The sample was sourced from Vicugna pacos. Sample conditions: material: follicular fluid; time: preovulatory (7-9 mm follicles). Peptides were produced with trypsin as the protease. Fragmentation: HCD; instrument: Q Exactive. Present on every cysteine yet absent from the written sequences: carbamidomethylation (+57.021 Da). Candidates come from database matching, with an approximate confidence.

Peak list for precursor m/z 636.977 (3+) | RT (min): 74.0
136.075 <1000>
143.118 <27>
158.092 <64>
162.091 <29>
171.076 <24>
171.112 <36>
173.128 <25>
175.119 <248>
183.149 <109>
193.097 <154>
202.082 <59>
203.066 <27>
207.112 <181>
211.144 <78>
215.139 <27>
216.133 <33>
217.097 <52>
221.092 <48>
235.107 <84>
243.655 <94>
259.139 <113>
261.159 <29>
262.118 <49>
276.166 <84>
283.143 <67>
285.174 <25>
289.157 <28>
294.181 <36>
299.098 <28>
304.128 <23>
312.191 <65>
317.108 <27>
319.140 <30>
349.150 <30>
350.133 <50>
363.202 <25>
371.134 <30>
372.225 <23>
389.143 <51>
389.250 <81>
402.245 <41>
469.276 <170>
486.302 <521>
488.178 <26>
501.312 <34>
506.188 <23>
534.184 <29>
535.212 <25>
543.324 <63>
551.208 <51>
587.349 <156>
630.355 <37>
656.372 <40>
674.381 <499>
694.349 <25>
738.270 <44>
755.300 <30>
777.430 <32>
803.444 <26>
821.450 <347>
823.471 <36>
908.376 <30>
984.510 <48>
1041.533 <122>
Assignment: YADSNFGLGYFSTPLTR
Confidence: high, 99%
Runners-up: none
Elemental formula: C88H125N21O27
Calculated monoisotopic mass: 1907.9054 Da
Intensity explained: 88%
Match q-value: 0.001
From protein: Amine oxidase (LOC140685357, A0A6J3B5F3)
Observed mass: 1907.909 Da
Stretches of unproven order: Y1-A2, S4-N5, F6-G7
Peak labels:
136.075 <1000> <immonium Y>
143.118 <27> <GL-CO internal>
158.092 <64> <y1-NH3>
162.091 <29> <?>
171.076 <24> <?>
171.112 <36> <GL internal>
173.128 <25> <?>
175.119 <248> <y1>
183.149 <109> <PL-CO internal>
193.097 <154> <GY-CO internal>
202.082 <59> <SN internal>
203.066 <27> <DS internal>
207.112 <181> <a2>
211.144 <78> <PL internal>
215.139 <27> <LT internal>
216.133 <33> <?>
217.097 <52> <b2-H2O>
221.092 <48> <GY internal>
235.107 <84> <b2>
243.655 <94> <y4 2+>
259.139 <113> <y2-NH3>
261.159 <29> <?>
262.118 <49> <NF internal>
276.166 <84> <y2>
283.143 <67> <?>
285.174 <25> <y5-H2O 2+>
289.157 <28> <?>
294.181 <36> <y5 2+>
299.098 <28> <DSN-H2O internal>
304.128 <23> <?>
312.191 <65> <TPL internal>
317.108 <27> <DSN internal>
319.140 <30> <NFG internal>
349.150 <30> <SNF internal>
350.133 <50> <b3>
363.202 <25> <?>
371.134 <30> <?>
372.225 <23> <y3-NH3>
389.143 <51> <?>
389.250 <81> <y3>
402.245 <41> <?>
469.276 <170> <y4-NH3>
486.302 <521> <y4>
488.178 <26> <?>
501.312 <34> <?>
506.188 <23> <?>
534.184 <29> <b5-NH3>
535.212 <25> <?>
543.324 <63> <?>
551.208 <51> <b5>
587.349 <156> <y5>
630.355 <37> <?>
656.372 <40> <y6-H2O>
674.381 <499> <y6>
694.349 <25> <?>
738.270 <44> <b7-NH3>
755.300 <30> <b7>
777.430 <32> <?>
803.444 <26> <y7-H2O>
821.450 <347> <y7>
823.471 <36> <?>
908.376 <30> <b9-NH3>
984.510 <48> <y8>
1041.533 <122> <y9>